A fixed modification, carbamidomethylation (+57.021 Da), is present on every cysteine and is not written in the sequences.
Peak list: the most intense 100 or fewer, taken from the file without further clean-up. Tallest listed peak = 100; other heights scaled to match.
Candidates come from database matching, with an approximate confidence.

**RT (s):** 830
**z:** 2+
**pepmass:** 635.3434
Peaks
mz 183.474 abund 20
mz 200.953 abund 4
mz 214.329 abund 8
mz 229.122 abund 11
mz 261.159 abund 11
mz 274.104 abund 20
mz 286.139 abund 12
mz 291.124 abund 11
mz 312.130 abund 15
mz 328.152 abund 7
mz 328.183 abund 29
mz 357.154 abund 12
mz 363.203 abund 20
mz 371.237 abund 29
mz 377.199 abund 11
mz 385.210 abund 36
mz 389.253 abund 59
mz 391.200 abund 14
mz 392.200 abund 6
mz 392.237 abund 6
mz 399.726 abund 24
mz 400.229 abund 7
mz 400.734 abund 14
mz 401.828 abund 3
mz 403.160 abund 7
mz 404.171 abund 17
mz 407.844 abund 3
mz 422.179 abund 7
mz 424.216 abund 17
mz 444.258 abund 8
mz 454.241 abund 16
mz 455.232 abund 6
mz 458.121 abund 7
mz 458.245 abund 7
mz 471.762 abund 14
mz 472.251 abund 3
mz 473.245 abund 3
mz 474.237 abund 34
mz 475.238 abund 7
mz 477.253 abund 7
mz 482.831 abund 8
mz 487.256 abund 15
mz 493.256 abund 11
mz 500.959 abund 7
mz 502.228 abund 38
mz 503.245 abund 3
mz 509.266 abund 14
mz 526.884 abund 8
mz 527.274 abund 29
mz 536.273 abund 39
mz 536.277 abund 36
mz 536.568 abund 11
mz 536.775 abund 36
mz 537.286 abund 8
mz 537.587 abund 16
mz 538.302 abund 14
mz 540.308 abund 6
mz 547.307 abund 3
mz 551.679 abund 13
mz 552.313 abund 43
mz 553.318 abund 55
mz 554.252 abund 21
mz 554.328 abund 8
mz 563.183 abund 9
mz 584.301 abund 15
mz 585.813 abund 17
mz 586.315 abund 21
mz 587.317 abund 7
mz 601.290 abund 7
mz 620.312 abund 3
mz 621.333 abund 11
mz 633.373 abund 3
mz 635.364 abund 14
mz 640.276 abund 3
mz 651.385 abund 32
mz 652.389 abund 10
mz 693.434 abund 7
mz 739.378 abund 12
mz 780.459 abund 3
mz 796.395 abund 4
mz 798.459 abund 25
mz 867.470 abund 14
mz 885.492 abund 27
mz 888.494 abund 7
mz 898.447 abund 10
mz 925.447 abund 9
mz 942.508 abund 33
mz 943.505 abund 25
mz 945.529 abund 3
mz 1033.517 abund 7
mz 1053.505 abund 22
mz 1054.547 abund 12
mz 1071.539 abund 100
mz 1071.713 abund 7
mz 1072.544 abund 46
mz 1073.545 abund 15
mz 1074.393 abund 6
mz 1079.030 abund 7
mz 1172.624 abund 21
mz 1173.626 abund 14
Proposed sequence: VVEGSFVYKGGK (high)
PTMs: none
Formula: C59H92N14O17
Precursor mass error: -3.3 ppm
Share of listed intensity explained: 48%
Cleavages seen: 9 of 11
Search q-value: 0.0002
Source protein: GDP dissociation inhibitor 1 (GDI1, A0AC11C6U4)
Position in protein: 104-115
Protein's organism: Ovis aries
What each peak is: 261.159 y3, 389.253 y4, 552.313 y5, 651.385 y6, 798.459 y7, 399.726 y7(2+), 885.492 y8, 942.508 y9, 471.762 y9(2+), 1071.539 y10, 536.277 y10(2+), 585.813 y11(2+), 328.183 b3, 385.210 b4, 472.251 b5, 867.470 y8-H2O, 527.274 y10-H2O(2+), 601.290 b6-H2O, 274.104 int(EGS), 286.139 int(VEG), 391.200 int(GSFV), 538.302 int(FVYK), 392.200 int(GSFV) M+1, 400.229 y7(2+) M+1, 536.775 y10(2+) M+1, 586.315 y11(2+) M+1, 652.389 y6 M+1, 943.505 y9 M+1, 1072.544 y10 M+1, 1073.545 y10 M+2

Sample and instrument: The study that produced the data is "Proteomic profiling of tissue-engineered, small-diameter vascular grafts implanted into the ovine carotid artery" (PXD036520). Species: Ovis aries. enzyme=trypsin. The instrument used was timsTOF Pro.